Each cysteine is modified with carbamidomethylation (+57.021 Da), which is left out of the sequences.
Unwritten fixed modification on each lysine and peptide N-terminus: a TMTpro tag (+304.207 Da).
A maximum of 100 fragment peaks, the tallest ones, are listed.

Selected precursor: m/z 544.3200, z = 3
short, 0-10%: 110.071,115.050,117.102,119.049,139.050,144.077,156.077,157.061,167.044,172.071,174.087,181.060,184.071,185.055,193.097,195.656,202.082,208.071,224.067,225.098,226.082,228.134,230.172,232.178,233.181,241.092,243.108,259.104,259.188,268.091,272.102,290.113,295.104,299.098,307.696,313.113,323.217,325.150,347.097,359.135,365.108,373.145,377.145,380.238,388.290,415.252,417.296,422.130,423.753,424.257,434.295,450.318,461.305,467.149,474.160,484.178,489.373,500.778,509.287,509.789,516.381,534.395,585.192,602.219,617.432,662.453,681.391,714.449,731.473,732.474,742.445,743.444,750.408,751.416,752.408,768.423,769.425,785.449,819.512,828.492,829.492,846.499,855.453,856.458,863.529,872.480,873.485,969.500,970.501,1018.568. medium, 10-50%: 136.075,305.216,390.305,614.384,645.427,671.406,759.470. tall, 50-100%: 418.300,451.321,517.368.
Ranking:
  IVQNSNGYK [99%]
Monoisotopic mass: 1629.9336 Da
Matched intensity: 75%
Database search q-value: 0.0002
Protein: UDP-glucose 6-dehydrogenase (UGDH, O60701)
Protein's organism: Homo sapiens
Neutral mass: 1629.938 Da
Residues the ladder does not order: none
Ion assignments: Imm-Y = 136.075 | int(NG-CO) = 144.077 | int(NG) = 172.071 | int(NS-CO) = 174.087 | int(NS-H2O) = 184.071 | int(NS) = 202.082 | int(VQ) = 228.134 | int(SNG-H2O) = 241.092 | int(QN) = 243.108 | int(SNG) = 259.104 | cleaved tag = 305.216 | y2(2+) = 307.696 | int(NSNG) = 373.145 | a1 = 390.305 | b1 = 418.300 | y1-NH3 = 434.295 | y1 = 451.321 | a2 = 489.373 | b2 = 517.368 | y2 = 614.384 | a3 = 617.432 | b3 = 645.427 | y3 = 671.406 | a4 = 731.473 | b4-NH3 = 742.445 | b4 = 759.470 | y4-NH3 = 768.423 | y4 = 785.449 | b5-H2O = 828.492 | b5 = 846.499 | y5-NH3 = 855.453 | y5 = 872.480 | y5 13C = 873.485 | y6-NH3 = 969.500

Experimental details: Taxon: Homo sapiens. The sample: material: cells. Proteolysis was carried out with trypsin. Method used for fragmentation: HCD.